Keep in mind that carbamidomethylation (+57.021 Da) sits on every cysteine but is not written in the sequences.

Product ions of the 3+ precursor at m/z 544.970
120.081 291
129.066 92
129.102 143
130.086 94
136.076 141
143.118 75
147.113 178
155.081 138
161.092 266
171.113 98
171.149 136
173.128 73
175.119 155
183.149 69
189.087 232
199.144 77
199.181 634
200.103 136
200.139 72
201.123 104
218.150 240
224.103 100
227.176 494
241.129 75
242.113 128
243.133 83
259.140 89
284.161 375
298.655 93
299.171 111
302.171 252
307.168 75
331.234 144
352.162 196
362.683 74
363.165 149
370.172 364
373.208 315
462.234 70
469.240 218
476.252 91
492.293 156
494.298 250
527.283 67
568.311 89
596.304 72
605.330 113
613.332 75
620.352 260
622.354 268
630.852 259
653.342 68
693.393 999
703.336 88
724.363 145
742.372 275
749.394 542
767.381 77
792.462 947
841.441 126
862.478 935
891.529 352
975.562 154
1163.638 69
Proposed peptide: TSLAPGSQVVAQYLAK (0.99)
PTMs: none
Chemical formula: C73H121N19O23
Monoisotopic mass: 1631.8883 Da
Bond coverage: 13 of 15
Source protein: Aconitate hydratase (acnA, A0ABX6EJ83)
Position in protein: 472-487
Neutral mass: 1631.888 Da
Assignments:
y(1): 147.113
y(2): 218.150
y(3): 331.234
y(4): 494.298
y(5): 622.354
y(6): 693.393
y(7): 792.462
y(8): 891.529
y(11): 1163.638
y(12)++: 630.852
b(2): 189.087
b(3): 302.171
b(4): 373.208
b(6): 527.283
b(8): 742.372
b(9): 841.441
y(1)-H2O: 129.102
y(1)-NH3: 130.086
y(2)-H2O: 200.139
y(2)-NH3: 201.123
y(5)-NH3: 605.330
b(3)-H2O: 284.161
b(7)-H2O: 596.304
b(8)-H2O: 724.363
a(2): 161.092
VA-CO internal: 143.118
PG internal: 155.081
VA internal: 171.113
VV-CO internal: 171.149
VV internal: 199.144
AQ internal: 200.103
PGS-H2O internal: 224.103
PGS internal: 242.113
VAQ internal: 299.171
AQY internal: 363.165
PGSQ internal: 370.172
VAQY internal: 462.234
PGSQV internal: 469.240
AQYL internal: 476.252
PGSQVV internal: 568.311
immonium Y: 136.076

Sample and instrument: The material is from Methylocystis hydrogenophila. Protein cleavage by trypsin. Instrument: Q Exactive.